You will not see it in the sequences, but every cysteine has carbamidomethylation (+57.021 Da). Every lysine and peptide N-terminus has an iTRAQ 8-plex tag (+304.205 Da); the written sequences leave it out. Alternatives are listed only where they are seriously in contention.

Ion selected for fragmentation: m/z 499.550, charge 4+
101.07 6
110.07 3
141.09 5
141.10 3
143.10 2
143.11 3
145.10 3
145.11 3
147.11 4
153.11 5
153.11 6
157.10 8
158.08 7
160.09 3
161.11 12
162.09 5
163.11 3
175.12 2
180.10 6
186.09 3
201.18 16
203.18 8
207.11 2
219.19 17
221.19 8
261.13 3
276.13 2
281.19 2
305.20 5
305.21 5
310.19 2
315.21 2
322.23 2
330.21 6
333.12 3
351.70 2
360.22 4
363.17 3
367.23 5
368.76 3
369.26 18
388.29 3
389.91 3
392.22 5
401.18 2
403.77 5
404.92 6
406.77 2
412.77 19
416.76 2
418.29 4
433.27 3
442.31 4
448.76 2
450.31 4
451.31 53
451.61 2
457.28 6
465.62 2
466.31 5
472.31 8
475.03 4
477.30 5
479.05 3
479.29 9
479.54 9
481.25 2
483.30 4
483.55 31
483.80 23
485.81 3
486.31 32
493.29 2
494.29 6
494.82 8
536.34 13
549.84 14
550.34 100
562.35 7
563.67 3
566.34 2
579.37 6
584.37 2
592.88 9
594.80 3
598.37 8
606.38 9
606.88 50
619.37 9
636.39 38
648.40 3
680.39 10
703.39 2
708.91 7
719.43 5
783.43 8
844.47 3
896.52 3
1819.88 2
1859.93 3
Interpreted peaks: imm. Q 101.07 | int. GQ 186.09 | int. LM[Oxidation] 261.13 | int. FQ 276.13 | intact tag 305.21 | y3-NH3^2+ 310.19 | int. M[Oxidation]GQ 333.12 | y4-CH4SO^2+ 360.22 | int. SFQ 363.17 | b1^2+ 369.26 | y4^2+ 392.22 | b2-H2O^2+ 403.77 | b2^2+ 412.77 | y5-CH4SO^2+ 416.76 | y5^2+ 448.76 | y1 451.31 | b3-H2O^2+ 477.30 | precursor-CH4SO^4+ 483.55 | precursor-CH4SO^4+ isotope 483.80 | b3^2+ 486.31 | b4^2+ 550.34 | y2-NH3 562.35 | y2 579.37 | b5-NH3^2+ 598.37 | b5^2+ 606.88 | y3-NH3 619.37 | y3 636.39 | b6^2+ 680.39 | b7^2+ 708.91 | y4-CH4SO 719.43 | y4 783.43 | y5 896.52
Possible sequences:
  KSFQLM[Oxidation]GQK: very strong, 99%
Mods: oxidation on M6
Chemical formula: C68[13C]21H151N22[15N]3O23S

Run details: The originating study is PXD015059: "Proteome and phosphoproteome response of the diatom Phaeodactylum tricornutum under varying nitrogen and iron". The sample was obtained from Phaeodactylum tricornutum. Sample details: material: cells; fraction: fraction 3. Mass spectrometer used: LTQ Orbitrap Velos.